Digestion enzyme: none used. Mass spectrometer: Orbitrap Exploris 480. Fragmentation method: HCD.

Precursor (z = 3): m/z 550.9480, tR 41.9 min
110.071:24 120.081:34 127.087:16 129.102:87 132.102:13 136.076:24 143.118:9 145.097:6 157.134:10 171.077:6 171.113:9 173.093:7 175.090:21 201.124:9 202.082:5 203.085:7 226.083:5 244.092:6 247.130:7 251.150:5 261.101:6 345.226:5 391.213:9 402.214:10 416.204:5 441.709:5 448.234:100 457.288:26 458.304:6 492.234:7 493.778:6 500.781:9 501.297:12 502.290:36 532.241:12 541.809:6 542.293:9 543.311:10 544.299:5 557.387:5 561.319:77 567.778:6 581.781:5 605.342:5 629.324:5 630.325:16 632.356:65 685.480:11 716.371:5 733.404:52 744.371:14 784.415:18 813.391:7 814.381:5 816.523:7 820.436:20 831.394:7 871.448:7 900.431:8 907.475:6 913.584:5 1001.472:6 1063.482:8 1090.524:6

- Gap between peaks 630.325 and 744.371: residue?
  Observed difference: 114.046. Matching residue: asparagine (N). Residue mass: 114.043.

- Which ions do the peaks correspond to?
  391.21 is y3 +IRC, 448.23 is y4 +G, 561.32 is y5 +I, 632.36 is y6 +A, 733.40 is y7 +T, 820.44 is y8 +S, 907.48 is y9 +S, 203.09 is b2 +AM, 402.21 is b4 +KA, 630.33 is b6 +VE, 744.37 is b7 +N, 416.20 is b8 2+ +S, 1090.52 is b11 +STA, 261.10 is y2-NH3, 716.37 is y7-NH3, 813.39 is b8-H2O, 814.38 is b8-NH3, 900.43 is b9-H2O, 1001.47 is b10-H2O, 175.09 is a2, 143.12 is int(AV-CO), 145.10 is int(TA-CO), 171.11 is int(AV), 173.09 is int(TA), 202.08 is int(NS), 226.08 is int(EN-H2O), 244.09 is int(EN)

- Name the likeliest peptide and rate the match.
  AMKAVENSSTAIGIRC, probability 0.99

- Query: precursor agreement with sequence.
  The calculated m/z is 550.9482, so the error is -0.4 ppm.

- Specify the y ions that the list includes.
  y3, y4, y5, y6, y7, y8 and y9.